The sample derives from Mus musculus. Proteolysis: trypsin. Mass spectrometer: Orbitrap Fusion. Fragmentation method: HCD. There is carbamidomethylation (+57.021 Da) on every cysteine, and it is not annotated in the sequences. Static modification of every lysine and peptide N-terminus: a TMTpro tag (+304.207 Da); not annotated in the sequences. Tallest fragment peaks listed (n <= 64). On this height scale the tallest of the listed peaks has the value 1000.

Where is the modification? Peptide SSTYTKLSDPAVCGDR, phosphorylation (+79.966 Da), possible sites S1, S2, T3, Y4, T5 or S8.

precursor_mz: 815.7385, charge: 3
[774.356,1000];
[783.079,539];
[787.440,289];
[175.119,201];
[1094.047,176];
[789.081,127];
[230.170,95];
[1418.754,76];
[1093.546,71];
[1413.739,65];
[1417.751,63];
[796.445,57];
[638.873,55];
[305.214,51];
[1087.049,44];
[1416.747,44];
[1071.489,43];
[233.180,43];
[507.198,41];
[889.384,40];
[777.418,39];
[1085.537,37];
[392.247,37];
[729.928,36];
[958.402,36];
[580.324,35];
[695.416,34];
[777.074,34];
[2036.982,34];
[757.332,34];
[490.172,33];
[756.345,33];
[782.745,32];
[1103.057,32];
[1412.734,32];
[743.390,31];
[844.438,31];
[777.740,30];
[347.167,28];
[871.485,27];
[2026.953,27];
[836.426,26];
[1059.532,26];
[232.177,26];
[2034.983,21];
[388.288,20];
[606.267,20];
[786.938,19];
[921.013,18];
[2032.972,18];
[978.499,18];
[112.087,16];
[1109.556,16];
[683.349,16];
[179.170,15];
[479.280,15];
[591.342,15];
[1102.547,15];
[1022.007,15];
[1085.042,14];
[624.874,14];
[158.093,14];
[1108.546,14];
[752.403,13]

The site is S8, and the peptide is written SSTYTKLS[Phospho]DPAVCGDR. S8 accounts for b6 2+ at 638.873, b7 2+ at 695.416 and b5 at 844.438, which T5 cannot do. Ion(s) b6 2+ at 638.873, b7 2+ at 695.416 and b4 at 743.390: match for S8, no match for Y4. Looking at b3 at 580.324, b6 2+ at 638.873 and b7 2+ at 695.416, the match is with S8, not with T3.

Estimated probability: 0.99
Marked peaks:
- imm. R-NH3, 112.087
- y1-NH3, 158.093
- y1, 175.119
- intact tag, 305.214
- y3, 347.167
- b1, 392.247
- b2, 479.280
- y4-NH3, 490.172
- y4, 507.198
- b3, 580.324
- y5, 606.267
- b6 2+, 638.873
- b7 2+, 695.416
- b8-H3PO4 2+, 729.928
- b4, 743.390
- y11-H3PO4 2+, 752.403
- y7-H2O, 756.345
- y7-NH3, 757.332
- y7, 774.356
- p-H3PO4 3+, 783.079
- b9-H3PO4 2+, 787.440
- b9 2+, 836.426
- b5, 844.438
- b11-H3PO4 2+, 871.485
- y8, 889.384
- b12-H3PO4 2+, 921.013
- y9-H3PO4, 958.402
- y15-H3PO4 2+, 978.499
- y10-H3PO4, 1071.489
- b15-H3PO4 2+, 1087.049